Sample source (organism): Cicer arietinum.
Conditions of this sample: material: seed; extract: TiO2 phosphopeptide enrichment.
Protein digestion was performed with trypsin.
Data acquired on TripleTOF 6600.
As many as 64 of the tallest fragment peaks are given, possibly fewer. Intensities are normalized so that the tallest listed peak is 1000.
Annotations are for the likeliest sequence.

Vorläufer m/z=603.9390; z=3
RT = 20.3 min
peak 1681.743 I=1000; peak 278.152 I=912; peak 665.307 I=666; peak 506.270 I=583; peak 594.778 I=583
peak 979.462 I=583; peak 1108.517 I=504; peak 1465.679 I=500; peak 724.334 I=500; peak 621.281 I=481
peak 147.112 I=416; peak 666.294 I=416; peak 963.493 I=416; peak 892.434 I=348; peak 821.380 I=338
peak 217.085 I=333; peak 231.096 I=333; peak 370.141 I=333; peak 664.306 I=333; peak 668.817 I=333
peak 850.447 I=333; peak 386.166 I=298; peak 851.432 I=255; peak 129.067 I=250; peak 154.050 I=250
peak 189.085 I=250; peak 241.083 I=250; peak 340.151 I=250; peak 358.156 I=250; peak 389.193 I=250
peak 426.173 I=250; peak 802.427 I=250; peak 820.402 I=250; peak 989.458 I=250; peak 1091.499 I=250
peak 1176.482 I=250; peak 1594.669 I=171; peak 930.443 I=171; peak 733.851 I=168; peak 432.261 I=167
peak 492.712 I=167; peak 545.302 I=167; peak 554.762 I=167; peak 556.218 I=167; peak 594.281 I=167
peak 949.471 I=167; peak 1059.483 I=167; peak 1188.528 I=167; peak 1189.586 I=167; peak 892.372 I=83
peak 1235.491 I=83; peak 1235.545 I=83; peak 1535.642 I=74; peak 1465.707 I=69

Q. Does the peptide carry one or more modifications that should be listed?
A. No.

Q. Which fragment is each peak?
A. 147.11 is y1, 278.15 is y2, 506.27 is y4, 621.28 is y5, 850.45 is y7, 979.46 is y8, 1108.52 is y9, 554.76 is y9(2+), 668.82 is y11(2+), 1465.68 is y12, 1681.74 is y14, 129.07 is b2, 389.19 is y3-H2O, 1091.50 is y9-NH3, 1189.59 is y10-H2O, 724.33 is y12-H2O(2+), 231.10 is int(ET)

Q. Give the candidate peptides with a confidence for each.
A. GASEEEVEETKDVEMK (0.99)